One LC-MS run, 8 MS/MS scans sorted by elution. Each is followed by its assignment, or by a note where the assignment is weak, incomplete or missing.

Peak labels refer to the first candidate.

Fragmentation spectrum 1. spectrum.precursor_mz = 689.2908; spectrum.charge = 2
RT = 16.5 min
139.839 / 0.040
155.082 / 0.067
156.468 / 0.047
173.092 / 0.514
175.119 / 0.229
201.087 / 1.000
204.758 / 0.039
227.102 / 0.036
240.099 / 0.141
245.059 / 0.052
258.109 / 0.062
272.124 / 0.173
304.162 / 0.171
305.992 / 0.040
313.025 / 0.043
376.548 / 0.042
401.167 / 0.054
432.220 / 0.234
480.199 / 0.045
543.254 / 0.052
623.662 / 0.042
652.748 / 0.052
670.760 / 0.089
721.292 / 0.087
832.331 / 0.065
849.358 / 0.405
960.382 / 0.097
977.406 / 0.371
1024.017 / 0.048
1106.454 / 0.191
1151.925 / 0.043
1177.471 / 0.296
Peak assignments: nothing assigned
Sequence: no peptide assigned

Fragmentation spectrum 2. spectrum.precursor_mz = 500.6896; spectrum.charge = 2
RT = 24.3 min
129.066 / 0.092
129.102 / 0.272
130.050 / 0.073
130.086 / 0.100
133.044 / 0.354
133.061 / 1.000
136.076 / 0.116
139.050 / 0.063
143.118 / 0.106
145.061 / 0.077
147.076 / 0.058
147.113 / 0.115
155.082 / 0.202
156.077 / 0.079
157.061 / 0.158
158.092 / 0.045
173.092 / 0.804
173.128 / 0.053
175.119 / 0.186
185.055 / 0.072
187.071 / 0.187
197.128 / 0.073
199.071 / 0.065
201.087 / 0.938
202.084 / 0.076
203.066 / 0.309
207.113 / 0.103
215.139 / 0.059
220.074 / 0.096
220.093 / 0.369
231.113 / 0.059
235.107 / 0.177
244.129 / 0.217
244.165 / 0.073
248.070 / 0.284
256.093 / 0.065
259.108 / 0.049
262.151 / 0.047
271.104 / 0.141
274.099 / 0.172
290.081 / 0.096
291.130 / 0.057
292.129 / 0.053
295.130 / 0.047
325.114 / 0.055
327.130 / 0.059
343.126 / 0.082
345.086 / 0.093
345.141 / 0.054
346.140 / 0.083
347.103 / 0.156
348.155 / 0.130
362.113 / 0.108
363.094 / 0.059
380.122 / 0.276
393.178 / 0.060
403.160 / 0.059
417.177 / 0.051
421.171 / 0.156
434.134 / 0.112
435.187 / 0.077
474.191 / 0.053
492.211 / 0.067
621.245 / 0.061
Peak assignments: 133.061 = y1 +N, 220.093 = y2 +S, 380.122 = y3 +C[+57.0215], 201.087 = b2 +AE, 348.155 = b3 +F, 435.187 = b4 +S, 492.211 = b5 +G, 621.245 = b6 +E, 202.084 = y2-H2O, 203.066 = y2-NH3, 362.113 = y3-H2O, 363.094 = y3-NH3, 417.177 = b4-H2O, 173.092 = a2, 145.061 = internal-SG, 187.071 = internal-GE, 207.113 = internal-FS-CO, 220.074 = internal-C[+57.0215]S-CO, 235.107 = internal-FS, 248.070 = internal-C[+57.0215]S, 290.081 = internal-EC[+57.0215], 292.129 = internal-FSG, 347.103 = internal-GEC[+57.0215], 421.171 = internal-EFSG, 434.134 = internal-SGEC[+57.0215], 133.044 = immonium C(cam)
Sequence: AEFSGEC[+57.0215]SN, 99%
Modifications: carbamidomethylation on C7; Chemical formula: C39H57N11O18S; Calculated mass: 999.3604 Da; Organism: Homo sapiens

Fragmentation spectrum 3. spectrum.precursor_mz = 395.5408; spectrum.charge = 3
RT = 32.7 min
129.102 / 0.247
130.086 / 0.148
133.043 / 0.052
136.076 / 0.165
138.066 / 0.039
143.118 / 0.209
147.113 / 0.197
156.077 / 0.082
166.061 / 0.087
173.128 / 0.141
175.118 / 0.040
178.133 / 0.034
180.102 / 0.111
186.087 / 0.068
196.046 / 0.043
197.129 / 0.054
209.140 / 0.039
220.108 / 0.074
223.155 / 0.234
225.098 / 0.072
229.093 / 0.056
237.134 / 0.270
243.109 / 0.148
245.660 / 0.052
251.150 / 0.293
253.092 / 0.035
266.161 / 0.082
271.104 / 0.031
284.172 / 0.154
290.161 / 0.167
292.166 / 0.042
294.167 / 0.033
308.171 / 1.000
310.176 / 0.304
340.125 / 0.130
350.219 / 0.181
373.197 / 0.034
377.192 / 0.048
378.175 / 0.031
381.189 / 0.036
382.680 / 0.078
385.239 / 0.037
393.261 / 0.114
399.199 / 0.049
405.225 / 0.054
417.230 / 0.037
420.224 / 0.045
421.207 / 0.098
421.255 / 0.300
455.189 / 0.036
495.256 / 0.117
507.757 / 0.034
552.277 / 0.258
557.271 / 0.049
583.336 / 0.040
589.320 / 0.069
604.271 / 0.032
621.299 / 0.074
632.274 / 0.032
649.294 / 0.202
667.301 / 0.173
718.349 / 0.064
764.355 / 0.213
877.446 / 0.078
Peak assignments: 147.113 = y1 +K, 310.176 = y2 +Y, 495.256 = y4 +GQ, 552.277 = y5 +G, 667.301 = y6 +S[+27.9949], 764.355 = y7 +P, 382.680 = y7^2, 877.446 = y8 +L, 507.757 = y9^2 +H, 308.171 = b3 +AVH, 421.255 = b4 +L, 129.102 = y1-H2O, 130.086 = y1-NH3, 292.166 = y2-H2O, 420.224 = y3-H2O, 421.207 = y3-NH3, 649.294 = y6-H2O, 290.161 = b3-H2O, 143.118 = a2, 393.261 = a4, 186.087 = internal-GQ, 209.140 = internal-VH-CO, 223.155 = internal-HL-CO, 237.134 = internal-VH, 243.109 = internal-GGQ, 251.150 = internal-HL, 350.219 = internal-VHL, 455.189 = internal-PS[+27.9949]GGQ, 136.076 = immonium Y
Sequence: AVHLPS[+27.9949]GGQYK, 90%
Modifications: formylation on S6; Chemical formula: C53H81N15O16; Calculated mass: 1183.5986 Da; Organism: Homo sapiens

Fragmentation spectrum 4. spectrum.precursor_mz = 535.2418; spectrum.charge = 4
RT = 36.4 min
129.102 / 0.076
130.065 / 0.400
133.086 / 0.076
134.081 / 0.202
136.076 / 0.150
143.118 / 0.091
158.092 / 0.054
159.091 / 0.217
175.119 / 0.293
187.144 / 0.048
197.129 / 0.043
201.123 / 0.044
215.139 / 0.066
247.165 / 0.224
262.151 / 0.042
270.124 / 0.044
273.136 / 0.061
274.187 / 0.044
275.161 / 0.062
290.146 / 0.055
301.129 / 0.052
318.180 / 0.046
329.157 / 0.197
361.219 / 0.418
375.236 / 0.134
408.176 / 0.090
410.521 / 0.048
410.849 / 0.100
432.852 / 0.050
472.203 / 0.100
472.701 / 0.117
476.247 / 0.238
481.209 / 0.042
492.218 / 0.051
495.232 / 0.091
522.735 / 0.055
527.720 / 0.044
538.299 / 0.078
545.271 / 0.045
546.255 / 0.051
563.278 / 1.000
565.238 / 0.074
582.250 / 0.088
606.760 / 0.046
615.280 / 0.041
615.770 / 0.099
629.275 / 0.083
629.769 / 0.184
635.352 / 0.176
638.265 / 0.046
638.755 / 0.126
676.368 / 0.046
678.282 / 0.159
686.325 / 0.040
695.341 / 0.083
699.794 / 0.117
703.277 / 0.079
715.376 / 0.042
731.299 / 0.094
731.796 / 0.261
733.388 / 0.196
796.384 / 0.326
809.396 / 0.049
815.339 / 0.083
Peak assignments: 175.119 = y1 +R, 274.187 = y2 +V, 361.219 = y3 +S, 476.247 = y4 +D, 563.278 = y5 +S, 676.368 = y6 +L, 733.388 = y7 +G, 329.157 = b3 +RGD, 492.218 = b4 +Y, 678.282 = b6 +AD, 815.339 = b7 +H, 408.176 = b7^2, 472.203 = b8^2 +Q, 629.769 = b10^2 +Q[+0.9840]W, 703.277 = b11^2 +M[+15.9949], 731.796 = b12^2 +G, 158.092 = y1-NH3, 545.271 = y5-H2O, 546.255 = y5-NH3, 273.136 = y5-H2O^2, 715.376 = y7-H2O, 527.720 = b9-H2O^2, 201.123 = internal-LS, 136.076 = immonium Y, 159.091 = immonium W, 472.701 = b8^2 iso1
Sequence: RGDYADHQQ[+0.9840]WM[+15.9949]GLSDSVR, 65% or RGDYADHQ[+0.9840]QWM[+15.9949]GLSDSVR, 30%
Organism: Homo sapiens

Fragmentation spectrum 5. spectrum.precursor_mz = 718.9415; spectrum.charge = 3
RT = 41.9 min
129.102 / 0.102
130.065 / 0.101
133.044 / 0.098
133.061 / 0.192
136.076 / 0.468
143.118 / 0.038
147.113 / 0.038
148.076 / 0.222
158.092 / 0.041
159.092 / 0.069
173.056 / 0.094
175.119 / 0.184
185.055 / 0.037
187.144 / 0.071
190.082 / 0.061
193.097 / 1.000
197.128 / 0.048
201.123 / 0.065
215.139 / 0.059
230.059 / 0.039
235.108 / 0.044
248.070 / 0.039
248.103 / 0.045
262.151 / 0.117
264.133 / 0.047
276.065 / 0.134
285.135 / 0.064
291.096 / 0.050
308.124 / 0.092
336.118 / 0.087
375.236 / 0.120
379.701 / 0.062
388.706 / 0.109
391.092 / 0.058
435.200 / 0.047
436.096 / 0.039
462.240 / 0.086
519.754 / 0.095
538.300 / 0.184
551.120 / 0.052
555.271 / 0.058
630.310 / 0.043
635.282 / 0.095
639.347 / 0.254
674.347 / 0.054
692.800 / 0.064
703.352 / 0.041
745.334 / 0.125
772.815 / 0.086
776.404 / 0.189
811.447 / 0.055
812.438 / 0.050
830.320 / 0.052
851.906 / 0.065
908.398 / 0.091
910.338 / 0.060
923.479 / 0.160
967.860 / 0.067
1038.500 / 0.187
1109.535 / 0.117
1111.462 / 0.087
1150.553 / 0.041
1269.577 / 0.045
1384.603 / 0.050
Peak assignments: 175.119 = y1 +R, 262.151 = y2 +S, 375.236 = y3 +L, 538.300 = y4 +Y, 639.347 = y5 +T, 776.404 = y6 +H, 388.706 = y6^2, 923.479 = y7 +F, 462.240 = y7^2, 1038.500 = y8 +D, 519.754 = y8^2, 1109.535 = y9 +A, 555.271 = y9^2, 1269.577 = y10 +C[+57.0215], 635.282 = y10^2, 1384.603 = y11 +D, 692.800 = y11^2, 772.815 = y12^2 +C[+57.0215], 830.320 = y13^2 +D, 910.338 = y14^2 +C[+57.0215], 967.860 = y15^2 +D, 336.118 = b2 +[+57.0215]-YD, 158.092 = y1-NH3, 379.701 = y6-H2O^2, 193.097 = a1, 308.124 = a2, 201.123 = internal-LS, 248.070 = internal-DC[+57.0215]-CO, 276.065 = internal-DC[+57.0215], 285.135 = internal-FH, 391.092 = internal-DC[+57.0215]D, 436.096 = internal-C[+57.0215]DC[+57.0215], 551.120 = internal-DC[+57.0215]DC[+57.0215], 133.044 = immonium C(cam), 136.076 = immonium Y
Sequence: [+57.0215]-YDC[+57.0215]DC[+57.0215]DC[+57.0215]ADFHTYLSR, 85%
Modifications: carbamidomethylation on the N-terminus, carbamidomethylation on C3, carbamidomethylation on C5 and carbamidomethylation on C7; Chemical formula: C88H123N25O33S3; Calculated mass: 2153.7877 Da; Organism: Homo sapiens

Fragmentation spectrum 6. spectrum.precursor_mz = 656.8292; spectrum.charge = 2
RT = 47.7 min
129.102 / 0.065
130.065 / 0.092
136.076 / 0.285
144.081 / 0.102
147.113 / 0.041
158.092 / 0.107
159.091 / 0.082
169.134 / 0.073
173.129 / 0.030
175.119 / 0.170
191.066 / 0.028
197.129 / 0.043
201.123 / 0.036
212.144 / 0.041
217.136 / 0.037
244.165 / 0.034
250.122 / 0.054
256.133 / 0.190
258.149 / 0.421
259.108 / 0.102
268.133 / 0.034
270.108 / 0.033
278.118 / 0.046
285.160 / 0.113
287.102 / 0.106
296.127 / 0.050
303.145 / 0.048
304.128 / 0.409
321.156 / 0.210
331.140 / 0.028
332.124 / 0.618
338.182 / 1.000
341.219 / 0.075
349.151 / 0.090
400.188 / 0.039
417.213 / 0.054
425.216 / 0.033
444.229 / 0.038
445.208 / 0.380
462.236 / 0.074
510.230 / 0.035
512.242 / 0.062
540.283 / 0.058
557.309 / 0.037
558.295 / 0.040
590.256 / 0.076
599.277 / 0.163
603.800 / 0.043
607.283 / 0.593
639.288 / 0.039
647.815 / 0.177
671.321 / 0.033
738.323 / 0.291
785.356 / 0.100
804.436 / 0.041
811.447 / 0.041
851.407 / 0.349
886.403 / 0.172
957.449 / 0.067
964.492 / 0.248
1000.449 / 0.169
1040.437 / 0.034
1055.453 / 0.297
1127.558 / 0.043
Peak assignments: 175.119 = y1 +R, 338.182 = y2 +Y, 510.230 = y4 +GD, 607.283 = y5 +P, 738.323 = y6 +M, 851.407 = y7 +L, 964.492 = y8 +L, 1127.558 = y9 +Y, 349.151 = b2 +[+57.0215]-QY, 462.236 = b3 +L, 590.256 = y5-NH3, 331.140 = b2-H2O, 332.124 = b2-NH3, 444.229 = b3-H2O, 445.208 = b3-NH3, 557.309 = b4-H2O, 558.295 = b4-NH3, 957.449 = b8-H2O, 158.092 = a1, 321.156 = a2, 647.815 = precursor-H2O^2, 270.108 = internal-PGD, 136.076 = immonium Y
Sequence: [+57.0215]-QYLLMPGDYR, 30%

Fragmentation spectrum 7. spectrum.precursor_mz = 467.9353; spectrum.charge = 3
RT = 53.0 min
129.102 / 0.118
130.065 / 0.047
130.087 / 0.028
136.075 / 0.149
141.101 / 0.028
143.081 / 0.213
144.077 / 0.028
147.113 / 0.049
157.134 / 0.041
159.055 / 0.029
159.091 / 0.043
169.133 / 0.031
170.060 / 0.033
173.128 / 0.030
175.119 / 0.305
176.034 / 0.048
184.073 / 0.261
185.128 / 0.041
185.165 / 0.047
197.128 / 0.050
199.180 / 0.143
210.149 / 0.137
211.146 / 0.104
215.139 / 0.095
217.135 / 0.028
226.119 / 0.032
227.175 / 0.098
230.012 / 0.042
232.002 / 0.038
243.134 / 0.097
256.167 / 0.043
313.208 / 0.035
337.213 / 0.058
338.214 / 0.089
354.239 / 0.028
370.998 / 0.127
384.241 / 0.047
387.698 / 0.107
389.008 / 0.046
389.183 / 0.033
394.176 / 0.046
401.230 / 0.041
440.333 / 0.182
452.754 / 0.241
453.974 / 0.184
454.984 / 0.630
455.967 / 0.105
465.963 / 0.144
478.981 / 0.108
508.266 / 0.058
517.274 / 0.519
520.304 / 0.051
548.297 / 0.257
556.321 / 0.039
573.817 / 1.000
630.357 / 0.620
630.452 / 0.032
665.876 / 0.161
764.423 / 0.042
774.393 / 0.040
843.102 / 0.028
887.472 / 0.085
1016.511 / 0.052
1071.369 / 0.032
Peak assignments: 175.119 = y1 +R, 452.754 = y7^2, 517.274 = y8^2 +E, 573.817 = y9^2 +L, 630.357 = y10^2 +I, 665.876 = y11^2 +A, 143.081 = b2 +AA, 256.167 = b3 +I, 887.472 = y7-NH3, 1016.511 = y8-NH3, 508.266 = y8-H2O^2, 157.134 = internal-AI-CO, 185.128 = internal-AI, 199.180 = internal-IL-CO, 215.139 = internal-LE-CO, 227.175 = internal-IL, 243.134 = internal-LE
Sequence: AAILEKM[+15.9949]P[+15.9949]LVER, 65%

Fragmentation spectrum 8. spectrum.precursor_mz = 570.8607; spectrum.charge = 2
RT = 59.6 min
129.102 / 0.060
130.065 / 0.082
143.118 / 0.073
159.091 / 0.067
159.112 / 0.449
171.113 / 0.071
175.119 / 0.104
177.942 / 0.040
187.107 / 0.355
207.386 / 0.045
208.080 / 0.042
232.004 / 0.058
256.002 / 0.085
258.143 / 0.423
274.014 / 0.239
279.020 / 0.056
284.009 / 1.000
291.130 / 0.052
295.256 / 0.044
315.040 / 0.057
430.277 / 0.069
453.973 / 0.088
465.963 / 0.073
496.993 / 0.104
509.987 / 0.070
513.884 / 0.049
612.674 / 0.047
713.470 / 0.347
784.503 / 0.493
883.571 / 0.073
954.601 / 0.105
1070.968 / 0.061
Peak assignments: 175.119 = y1 +R, 430.277 = y4 +AAL, 713.470 = y7 +GLL, 784.503 = y8 +A, 883.571 = y9 +V, 954.601 = y10 +A, 187.107 = b2 +SV, 258.143 = b3 +A, 159.112 = a2, 143.118 = internal-VA-CO, 171.113 = internal-VA
Sequence: SVAVAGLLAALR, 99%
Modifications: none; Chemical formula: C51H93N15O14; Calculated mass: 1139.7026 Da

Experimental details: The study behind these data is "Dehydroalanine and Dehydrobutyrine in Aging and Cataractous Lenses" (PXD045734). In terms of species, the sample is from Homo sapiens. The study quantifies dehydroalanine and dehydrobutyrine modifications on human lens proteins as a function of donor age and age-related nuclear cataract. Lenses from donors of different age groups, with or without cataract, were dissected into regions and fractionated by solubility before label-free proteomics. Conditions of this sample: material: lens fiber cells; extract: urea-insoluble fraction; lens region: outer nucleus. Protease: trypsin. Spectra from Q Exactive, fragmentation method HCD.